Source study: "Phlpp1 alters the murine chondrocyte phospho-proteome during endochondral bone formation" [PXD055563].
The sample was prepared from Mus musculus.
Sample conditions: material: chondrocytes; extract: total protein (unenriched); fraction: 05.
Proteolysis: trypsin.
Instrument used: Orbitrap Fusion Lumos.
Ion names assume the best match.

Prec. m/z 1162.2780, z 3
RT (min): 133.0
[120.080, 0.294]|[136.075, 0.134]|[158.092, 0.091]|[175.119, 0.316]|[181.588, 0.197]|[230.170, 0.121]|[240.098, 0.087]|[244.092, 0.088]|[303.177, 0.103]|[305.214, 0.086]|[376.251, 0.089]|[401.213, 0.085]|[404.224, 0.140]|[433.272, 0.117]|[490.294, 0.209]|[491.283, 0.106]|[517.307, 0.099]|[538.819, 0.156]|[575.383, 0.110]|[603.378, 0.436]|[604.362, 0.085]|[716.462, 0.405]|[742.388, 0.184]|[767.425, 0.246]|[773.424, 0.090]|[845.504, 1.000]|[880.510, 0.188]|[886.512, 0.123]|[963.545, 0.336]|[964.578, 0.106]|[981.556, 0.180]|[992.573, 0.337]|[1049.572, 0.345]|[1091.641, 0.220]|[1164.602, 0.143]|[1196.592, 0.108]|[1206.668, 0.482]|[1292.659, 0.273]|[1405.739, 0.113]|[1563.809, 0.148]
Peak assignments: 175.12 -> y1 +R, 303.18 -> y3 +GA, 404.22 -> y4 +T, 517.31 -> y5 +L, 773.42 -> y7 +QQ, 886.51 -> y8 +L, 1049.57 -> y9 +Y, 1164.60 -> y10 +D, 1292.66 -> y11 +Q, 1405.74 -> y12 +I, 1563.81 -> y14 +SA, 433.27 -> b1 +[+304.2071]-Q, 490.29 -> b2 +G, 603.38 -> b3 +L, 716.46 -> b4 +L, 845.50 -> b5 +E, 992.57 -> b6 +F, 1091.64 -> b7 +V, 1206.67 -> b8 +D, 158.09 -> y1-NH3, 575.38 -> a3, 964.58 -> a6, 244.09 -> int. QD, 120.08 -> imm F, 136.08 -> imm Y, 305.21 -> intact tag
Suggested sequence: [+304.2071]-QGLLEFVDITATNNTSAIQDYLQQLTGAR
Confidence: 99%
Also possible: none close
Molecular formula: C146[13C]7H247N39[15N]2O51
Calculated monoisotopic mass: 3483.8170 Da
Mass error: -1.4 ppm
Intensity explained: 73%
Backbone bonds with an ion: 19 of 28
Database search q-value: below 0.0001